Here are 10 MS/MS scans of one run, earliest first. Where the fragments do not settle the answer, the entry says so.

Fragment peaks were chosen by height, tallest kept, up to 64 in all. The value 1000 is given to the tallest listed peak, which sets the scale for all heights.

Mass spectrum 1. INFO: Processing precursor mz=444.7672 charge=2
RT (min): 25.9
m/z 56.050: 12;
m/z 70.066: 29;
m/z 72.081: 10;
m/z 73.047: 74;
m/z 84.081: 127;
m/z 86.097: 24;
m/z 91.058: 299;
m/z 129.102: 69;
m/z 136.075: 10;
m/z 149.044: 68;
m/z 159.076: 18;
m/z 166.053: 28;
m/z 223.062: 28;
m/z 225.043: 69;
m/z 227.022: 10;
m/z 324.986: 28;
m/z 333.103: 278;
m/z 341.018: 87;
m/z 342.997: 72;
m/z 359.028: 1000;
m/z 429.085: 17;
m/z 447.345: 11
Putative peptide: no peptide assigned
Observed mass: 887.520 Da

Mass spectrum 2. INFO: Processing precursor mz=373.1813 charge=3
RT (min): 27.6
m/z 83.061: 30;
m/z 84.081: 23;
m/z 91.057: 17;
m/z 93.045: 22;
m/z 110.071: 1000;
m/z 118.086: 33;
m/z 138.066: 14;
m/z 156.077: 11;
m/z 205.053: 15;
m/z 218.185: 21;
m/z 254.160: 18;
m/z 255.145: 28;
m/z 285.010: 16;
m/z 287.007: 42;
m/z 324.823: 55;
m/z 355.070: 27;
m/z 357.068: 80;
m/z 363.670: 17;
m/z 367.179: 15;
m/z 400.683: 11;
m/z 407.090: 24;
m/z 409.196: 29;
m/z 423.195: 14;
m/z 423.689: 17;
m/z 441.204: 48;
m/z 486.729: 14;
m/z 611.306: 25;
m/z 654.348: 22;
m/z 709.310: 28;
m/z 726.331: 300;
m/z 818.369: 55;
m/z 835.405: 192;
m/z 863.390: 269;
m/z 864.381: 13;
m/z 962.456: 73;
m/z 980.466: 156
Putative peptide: PRGWNDHVH (90%)
Mass error: +0.7 ppm
Observed mass: 1116.522 Da
Residues whose order the peaks leave open: P1-R2, G3-N5
Peak assignments: {"110.071": "immonium H", "138.066": "y1-H2O", "156.077": "y1", "254.160": "b2", "255.145": "y2", "363.670": "b6++", "367.179": "precursor-H2O+++", "423.195": "b7-H2O++", "423.689": "b7-NH3++", "611.306": "b5", "709.310": "b6-NH3", "726.331": "b6", "863.390": "b7", "864.381": "y7", "962.456": "b8"}

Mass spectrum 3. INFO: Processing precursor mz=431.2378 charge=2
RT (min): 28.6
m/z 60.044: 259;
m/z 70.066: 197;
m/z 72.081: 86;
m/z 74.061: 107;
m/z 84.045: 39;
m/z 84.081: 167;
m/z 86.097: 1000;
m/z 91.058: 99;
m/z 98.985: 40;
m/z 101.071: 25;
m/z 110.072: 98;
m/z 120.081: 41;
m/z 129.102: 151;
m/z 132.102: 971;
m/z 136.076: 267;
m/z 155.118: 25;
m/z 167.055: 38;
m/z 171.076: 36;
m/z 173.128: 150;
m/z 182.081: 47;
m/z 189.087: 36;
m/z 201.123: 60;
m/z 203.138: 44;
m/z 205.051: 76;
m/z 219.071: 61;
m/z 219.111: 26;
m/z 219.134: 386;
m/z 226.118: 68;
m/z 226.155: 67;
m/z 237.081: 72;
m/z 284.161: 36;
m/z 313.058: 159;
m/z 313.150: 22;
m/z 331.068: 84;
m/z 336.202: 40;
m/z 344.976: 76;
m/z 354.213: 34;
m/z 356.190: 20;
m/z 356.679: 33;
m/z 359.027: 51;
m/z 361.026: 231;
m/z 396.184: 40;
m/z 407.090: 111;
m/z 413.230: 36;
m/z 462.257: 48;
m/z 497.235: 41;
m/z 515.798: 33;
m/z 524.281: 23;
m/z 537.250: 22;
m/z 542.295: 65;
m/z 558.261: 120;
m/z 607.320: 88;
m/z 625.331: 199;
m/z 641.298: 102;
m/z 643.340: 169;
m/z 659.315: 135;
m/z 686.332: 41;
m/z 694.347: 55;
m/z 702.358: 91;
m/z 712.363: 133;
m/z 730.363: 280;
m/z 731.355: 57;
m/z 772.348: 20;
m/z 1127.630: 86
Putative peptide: KPQSTTSL (85%)
Mass error: +0.8 ppm
Observed mass: 860.461 Da
Residues whose order the peaks leave open: K1-P2, S4-T5
Peak assignments: {"60.044": "immonium S", "70.066": "immonium P", "74.061": "immonium T", "84.045": "immonium Q-NH3", "84.081": "immonium K-NH3", "86.097": "immonium L/I", "101.071": "immonium Q", "132.102": "y1", "171.076": "int ST-H2O", "189.087": "int ST", "201.123": "y2-H2O", "219.134": "y2", "226.118": "int PQ", "226.155": "b2", "313.150": "int PQS", "336.202": "b3-H2O", "354.213": "b3", "524.281": "b5-H2O", "542.295": "b5", "625.331": "b6-H2O", "643.340": "b6", "712.363": "b7-H2O"}

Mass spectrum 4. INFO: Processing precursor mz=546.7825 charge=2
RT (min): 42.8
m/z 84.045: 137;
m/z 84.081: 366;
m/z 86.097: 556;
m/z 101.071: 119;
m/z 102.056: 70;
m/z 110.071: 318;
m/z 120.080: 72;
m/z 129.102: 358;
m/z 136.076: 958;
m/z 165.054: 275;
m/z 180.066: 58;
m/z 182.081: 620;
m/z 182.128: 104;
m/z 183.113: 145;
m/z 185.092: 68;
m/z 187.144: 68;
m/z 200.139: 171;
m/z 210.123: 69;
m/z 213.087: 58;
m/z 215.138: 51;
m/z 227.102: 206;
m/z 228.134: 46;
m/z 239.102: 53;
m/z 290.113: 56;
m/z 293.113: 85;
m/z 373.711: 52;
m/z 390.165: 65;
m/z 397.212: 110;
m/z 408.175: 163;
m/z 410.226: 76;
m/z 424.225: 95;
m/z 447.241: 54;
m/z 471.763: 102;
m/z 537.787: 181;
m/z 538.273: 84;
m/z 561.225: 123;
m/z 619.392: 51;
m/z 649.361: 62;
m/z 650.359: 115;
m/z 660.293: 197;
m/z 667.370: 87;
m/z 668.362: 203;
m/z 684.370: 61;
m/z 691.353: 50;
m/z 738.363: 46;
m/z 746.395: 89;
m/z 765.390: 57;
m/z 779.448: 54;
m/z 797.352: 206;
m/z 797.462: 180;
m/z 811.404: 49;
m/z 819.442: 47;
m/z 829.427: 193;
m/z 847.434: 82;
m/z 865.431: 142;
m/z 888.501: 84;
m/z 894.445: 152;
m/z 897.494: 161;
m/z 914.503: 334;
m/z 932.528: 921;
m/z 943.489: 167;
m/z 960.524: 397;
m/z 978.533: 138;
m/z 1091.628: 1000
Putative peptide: QVVKETPEY (60%)
Observed mass: 1091.550 Da
Peak assignments: {"84.045": "immonium E-H2O", "84.081": "immonium K-NH3", "101.071": "a1", "102.056": "immonium E", "136.076": "immonium Y", "182.081": "y1", "200.139": "a2", "210.123": "b2-H2O", "228.134": "b2", "293.113": "y2-H2O", "390.165": "y3-H2O", "408.175": "y3", "447.241": "b8-H2O++", "537.787": "precursor-H2O++", "538.273": "precursor-NH3++", "667.370": "b6-H2O", "668.362": "b6-NH3", "847.434": "y7-H2O", "865.431": "y7", "894.445": "b8-NH3"}

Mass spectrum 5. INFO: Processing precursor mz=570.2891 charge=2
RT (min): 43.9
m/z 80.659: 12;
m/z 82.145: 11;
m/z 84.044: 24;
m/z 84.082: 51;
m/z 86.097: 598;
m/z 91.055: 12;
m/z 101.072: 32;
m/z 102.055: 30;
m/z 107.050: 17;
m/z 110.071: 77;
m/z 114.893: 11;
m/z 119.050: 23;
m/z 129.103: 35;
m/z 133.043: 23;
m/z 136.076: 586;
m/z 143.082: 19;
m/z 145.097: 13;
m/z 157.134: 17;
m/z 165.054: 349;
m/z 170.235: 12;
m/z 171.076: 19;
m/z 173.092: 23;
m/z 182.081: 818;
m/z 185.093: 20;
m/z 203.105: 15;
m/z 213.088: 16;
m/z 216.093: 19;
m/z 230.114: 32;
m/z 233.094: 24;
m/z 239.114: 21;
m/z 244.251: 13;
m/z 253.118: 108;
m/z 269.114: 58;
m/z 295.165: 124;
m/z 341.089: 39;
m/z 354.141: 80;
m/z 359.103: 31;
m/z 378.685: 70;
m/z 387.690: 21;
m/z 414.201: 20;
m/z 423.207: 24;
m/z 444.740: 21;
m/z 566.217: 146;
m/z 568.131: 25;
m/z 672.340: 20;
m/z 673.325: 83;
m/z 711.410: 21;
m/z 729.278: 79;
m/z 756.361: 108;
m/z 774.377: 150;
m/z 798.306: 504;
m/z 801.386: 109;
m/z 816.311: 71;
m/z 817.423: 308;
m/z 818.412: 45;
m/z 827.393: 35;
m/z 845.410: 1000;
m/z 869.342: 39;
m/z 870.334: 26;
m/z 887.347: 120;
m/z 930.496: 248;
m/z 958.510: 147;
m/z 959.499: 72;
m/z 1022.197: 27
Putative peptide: unidentified
Observed mass: 1138.564 Da

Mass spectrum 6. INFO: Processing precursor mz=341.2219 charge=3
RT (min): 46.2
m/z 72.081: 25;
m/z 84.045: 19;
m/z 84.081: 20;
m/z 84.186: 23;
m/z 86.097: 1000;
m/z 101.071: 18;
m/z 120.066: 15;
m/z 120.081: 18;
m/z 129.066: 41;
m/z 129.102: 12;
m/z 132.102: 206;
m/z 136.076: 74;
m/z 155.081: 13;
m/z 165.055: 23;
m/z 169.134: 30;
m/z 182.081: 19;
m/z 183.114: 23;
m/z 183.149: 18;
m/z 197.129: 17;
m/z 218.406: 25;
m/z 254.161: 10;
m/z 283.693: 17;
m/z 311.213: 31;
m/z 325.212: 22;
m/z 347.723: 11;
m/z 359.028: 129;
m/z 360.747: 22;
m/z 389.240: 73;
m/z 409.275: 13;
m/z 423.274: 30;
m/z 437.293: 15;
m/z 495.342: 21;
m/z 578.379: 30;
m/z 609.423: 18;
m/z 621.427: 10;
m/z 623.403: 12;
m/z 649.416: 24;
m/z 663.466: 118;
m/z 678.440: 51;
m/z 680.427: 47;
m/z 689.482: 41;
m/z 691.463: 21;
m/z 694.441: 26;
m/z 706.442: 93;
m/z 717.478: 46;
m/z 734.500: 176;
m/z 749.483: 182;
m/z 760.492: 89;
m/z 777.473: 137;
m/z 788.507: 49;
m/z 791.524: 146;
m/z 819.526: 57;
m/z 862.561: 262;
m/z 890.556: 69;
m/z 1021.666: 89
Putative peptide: unknown
Observed mass: 1020.644 Da

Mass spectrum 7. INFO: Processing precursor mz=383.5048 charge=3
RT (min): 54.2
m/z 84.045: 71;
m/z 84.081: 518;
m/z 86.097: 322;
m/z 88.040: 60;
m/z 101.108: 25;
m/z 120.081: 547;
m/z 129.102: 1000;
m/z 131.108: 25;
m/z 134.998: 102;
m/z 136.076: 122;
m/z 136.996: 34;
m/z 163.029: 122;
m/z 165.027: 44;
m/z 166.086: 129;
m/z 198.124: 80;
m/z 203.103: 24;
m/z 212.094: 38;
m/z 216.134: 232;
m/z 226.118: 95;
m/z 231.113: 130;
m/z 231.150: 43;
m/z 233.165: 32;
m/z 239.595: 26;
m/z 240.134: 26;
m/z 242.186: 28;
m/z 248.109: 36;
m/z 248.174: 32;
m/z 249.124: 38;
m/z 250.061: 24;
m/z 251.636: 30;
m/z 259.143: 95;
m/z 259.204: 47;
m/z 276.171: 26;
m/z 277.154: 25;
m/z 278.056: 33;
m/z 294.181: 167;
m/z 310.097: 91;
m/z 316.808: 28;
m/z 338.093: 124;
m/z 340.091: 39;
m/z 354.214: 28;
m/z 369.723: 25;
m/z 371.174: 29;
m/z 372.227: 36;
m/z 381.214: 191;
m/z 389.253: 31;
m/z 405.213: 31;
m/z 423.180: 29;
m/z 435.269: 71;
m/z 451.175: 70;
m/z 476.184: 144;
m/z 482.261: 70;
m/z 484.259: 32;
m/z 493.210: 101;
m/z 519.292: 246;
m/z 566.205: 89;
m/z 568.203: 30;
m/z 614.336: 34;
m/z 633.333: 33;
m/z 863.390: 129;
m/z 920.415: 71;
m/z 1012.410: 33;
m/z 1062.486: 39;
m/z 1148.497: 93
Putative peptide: unknown
Observed mass: 1147.493 Da

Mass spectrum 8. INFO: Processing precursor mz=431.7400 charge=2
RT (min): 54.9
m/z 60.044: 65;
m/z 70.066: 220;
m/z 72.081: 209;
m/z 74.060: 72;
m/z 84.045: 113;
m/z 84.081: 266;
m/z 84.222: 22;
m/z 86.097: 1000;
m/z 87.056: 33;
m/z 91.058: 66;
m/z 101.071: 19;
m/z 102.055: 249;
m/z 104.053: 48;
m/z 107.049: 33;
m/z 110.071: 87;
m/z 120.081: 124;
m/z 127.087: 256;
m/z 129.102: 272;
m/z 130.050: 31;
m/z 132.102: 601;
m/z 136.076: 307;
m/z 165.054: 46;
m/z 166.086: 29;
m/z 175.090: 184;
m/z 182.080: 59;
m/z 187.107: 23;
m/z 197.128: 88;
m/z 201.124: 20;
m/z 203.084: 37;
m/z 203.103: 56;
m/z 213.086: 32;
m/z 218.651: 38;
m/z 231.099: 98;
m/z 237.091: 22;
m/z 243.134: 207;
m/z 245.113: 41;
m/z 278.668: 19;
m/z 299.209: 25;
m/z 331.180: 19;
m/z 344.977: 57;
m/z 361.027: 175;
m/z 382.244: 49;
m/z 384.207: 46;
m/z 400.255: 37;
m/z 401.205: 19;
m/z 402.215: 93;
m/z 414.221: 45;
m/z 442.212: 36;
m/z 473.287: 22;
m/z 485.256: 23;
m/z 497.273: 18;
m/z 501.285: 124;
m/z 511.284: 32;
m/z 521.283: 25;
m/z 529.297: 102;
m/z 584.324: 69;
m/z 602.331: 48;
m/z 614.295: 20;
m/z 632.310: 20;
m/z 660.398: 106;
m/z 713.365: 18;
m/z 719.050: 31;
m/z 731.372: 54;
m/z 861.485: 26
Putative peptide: AMKAVTEL (95%)
Mass error: +2.8 ppm
Observed mass: 861.465 Da
Residues whose order the peaks leave open: A1-M2
Peak assignments: {"72.081": "immonium V", "74.060": "immonium T", "84.045": "immonium E-H2O", "84.081": "immonium K-NH3", "86.097": "immonium L/I", "102.055": "immonium E", "104.053": "immonium M", "132.102": "y1", "175.090": "a2", "201.124": "int VT", "203.084": "b2", "203.103": "int TE-CO", "213.086": "int TE-H2O", "231.099": "int TE", "243.134": "y2-H2O", "299.209": "int KAV", "331.180": "b3", "384.207": "b4-H2O", "400.255": "int KAVT", "401.205": "int AVTE", "402.215": "b4", "473.287": "a5", "501.285": "b5", "584.324": "b6-H2O", "602.331": "b6", "660.398": "y6", "713.365": "b7-H2O", "731.372": "b7"}

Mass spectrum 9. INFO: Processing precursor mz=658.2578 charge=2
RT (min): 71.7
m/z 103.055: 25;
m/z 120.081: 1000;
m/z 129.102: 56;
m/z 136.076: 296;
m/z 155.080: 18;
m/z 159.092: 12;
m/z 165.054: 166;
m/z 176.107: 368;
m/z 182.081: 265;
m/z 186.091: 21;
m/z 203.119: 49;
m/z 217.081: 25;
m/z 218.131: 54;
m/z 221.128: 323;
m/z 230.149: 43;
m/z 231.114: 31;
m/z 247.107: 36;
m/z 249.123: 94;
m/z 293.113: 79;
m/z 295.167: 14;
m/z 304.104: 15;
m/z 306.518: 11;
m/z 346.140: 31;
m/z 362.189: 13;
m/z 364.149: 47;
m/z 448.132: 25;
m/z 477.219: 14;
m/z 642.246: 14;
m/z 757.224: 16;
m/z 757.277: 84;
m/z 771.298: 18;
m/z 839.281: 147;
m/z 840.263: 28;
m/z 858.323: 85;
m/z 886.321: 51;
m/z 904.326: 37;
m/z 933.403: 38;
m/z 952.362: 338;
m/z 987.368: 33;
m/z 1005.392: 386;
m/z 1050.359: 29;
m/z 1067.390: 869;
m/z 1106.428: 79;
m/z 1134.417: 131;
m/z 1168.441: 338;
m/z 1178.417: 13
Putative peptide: no reliable match
Observed mass: 1314.501 Da

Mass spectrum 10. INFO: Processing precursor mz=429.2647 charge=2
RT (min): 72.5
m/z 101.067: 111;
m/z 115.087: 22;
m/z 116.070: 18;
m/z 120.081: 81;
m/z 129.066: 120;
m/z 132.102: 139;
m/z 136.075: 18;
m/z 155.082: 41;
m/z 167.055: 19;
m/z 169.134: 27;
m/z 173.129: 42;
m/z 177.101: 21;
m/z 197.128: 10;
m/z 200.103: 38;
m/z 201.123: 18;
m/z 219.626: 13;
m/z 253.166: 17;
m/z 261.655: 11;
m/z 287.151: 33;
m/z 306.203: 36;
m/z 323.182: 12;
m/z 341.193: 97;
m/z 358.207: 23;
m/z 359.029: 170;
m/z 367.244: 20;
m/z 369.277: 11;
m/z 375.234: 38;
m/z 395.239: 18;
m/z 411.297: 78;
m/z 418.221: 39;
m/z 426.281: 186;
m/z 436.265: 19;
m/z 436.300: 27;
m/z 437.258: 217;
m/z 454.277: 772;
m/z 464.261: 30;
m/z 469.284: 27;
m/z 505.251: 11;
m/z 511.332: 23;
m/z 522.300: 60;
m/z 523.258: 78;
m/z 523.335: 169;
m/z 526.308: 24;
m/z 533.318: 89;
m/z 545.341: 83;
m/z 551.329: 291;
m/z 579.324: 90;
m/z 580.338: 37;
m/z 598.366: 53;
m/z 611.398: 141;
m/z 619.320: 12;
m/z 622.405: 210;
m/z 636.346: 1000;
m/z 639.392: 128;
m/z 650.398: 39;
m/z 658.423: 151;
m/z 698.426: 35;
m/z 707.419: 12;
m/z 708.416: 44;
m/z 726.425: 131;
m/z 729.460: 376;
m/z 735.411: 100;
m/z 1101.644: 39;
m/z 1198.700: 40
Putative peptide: GAALRGLSL (99%)
Mass error: +2.1 ppm
Observed mass: 856.515 Da
Residues whose order the peaks leave open: G1-A2
Peak assignments: {"129.066": "b2", "132.102": "y1", "200.103": "b3", "201.123": "y2-H2O", "469.284": "b5", "526.308": "b6", "545.341": "y5", "611.398": "a7", "639.392": "b7", "658.423": "y6", "698.426": "a8", "708.416": "b8-H2O", "726.425": "b8", "729.460": "y7"}
Looks chimeric with: SPRLPVGGFRSL, 3+, precursor 429.25. Ions: b3 341.193, y3 375.234, b4 454.277, y4 522.300, b5 551.329, y5 579.324, y6 636.346, b6 650.398, b7 707.419, y7 735.411, y10 1101.644, y11 1198.700

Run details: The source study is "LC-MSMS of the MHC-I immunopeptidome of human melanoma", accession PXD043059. The sample was obtained from Homo sapiens. Sample conditions: extract: MHC class I immunoprecipitated peptides. No protease was used to prepare these peptides. Tandem mass spectra were obtained on orbitrap.